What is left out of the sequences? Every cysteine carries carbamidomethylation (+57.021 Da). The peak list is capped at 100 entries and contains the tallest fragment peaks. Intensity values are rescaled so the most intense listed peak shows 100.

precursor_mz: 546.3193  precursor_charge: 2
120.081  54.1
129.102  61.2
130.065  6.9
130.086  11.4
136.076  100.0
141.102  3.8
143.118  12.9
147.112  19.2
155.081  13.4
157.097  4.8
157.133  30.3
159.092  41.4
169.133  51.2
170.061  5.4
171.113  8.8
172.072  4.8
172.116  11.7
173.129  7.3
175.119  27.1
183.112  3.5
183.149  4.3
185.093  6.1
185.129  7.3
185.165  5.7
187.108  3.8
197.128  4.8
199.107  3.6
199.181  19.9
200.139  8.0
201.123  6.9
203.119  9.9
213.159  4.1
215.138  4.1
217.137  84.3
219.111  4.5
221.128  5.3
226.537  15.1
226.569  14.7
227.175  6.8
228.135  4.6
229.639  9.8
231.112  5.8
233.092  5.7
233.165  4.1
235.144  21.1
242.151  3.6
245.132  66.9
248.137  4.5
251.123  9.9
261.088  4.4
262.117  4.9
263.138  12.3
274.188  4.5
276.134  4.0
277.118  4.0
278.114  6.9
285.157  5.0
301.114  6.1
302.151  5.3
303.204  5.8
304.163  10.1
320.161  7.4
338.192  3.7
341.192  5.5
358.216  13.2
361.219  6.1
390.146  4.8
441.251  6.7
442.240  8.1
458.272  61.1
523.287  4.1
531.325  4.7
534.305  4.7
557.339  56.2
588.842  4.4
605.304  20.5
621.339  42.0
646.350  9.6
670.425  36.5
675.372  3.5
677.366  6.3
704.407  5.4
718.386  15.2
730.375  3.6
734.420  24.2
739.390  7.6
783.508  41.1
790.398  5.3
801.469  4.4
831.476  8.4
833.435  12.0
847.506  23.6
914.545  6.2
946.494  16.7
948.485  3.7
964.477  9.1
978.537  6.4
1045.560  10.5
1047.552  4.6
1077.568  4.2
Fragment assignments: [(175.12, "y1+ +R"), (534.31, "y4+ +VLM[Oxidation]"), (621.34, "y5+ +S"), (734.42, "y6+ +I"), (847.51, "y7+ +L"), (245.13, "b2+ +LM"), (358.22, "b3+ +L"), (783.51, "y7-CH4SO+"), (914.55, "y8-CH4SO+"), (217.14, "a2+")]
Likeliest peptide: LMLISVLM[Oxidation]R (confident, 99%)
Modified residues: oxidation on M8; Formula: C48H90N12O12S2; Intensity explained: 23%; Cleavages seen: 5 of 8; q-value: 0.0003; Stretches of unproven order: L1-M2, V6-M8
Probably co-isolated: KSEVIFEMLVPSVR, 3+, precursor 545.30. Ions: y2+ 274.19, y3+ 361.22, y4+ 458.27, y5+ 557.34, y6+ 670.43, y7+ 801.47, b7+ 833.44, b8+ 964.48, b9+ 1077.57

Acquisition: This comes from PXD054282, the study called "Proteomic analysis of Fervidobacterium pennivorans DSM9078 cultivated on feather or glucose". Derived from Fervidobacterium pennivorans DSM 9078. Sample conditions: strain: DSM 9078; genome: CP003260. Proteolytic enzyme: trypsin. What were the spectra measured on? Orbitrap Exploris 480.